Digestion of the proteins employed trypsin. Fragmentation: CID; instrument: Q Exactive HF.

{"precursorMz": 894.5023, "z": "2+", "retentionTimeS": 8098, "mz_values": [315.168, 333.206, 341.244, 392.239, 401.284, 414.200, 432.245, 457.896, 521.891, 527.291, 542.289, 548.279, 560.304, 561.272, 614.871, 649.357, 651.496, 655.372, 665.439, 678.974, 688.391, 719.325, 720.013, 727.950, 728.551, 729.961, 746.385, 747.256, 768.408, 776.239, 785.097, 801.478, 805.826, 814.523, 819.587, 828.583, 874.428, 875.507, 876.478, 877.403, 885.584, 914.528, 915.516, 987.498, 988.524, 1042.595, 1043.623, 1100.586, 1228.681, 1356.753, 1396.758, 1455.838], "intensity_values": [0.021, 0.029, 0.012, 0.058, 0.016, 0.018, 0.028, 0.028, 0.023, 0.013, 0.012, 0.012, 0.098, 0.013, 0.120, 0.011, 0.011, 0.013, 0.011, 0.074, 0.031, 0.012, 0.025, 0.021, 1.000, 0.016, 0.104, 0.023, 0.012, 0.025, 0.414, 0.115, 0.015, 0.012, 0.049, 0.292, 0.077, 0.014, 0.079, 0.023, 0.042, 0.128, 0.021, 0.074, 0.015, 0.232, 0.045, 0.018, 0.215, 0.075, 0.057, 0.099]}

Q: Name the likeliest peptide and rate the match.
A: (+304.21)-SPAQILQWQVLSN
Match confidence: 0.99

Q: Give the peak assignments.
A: 1042.595 is b7, 1228.681 is b8, 914.528 is b6, 801.478 is b5, 746.385 is y6, 1455.838 is b10, 560.304 is y5, 874.428 is y7, 1356.753 is b9, 987.498 is y8, 392.239 is b1, 1396.758 is y12, 688.391 is b4, 432.245 is y4, 915.516 is b6 M+1, 315.168 is y3-H2O, 1100.586 is y9, 527.291 is internal WQVL, 542.289 is y5-H2O

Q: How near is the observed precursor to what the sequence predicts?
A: theoretical_mz=894.5024; error=-0.1 ppm.

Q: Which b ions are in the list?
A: b1, b4, b5, b6, b7, b8, b9 and b10.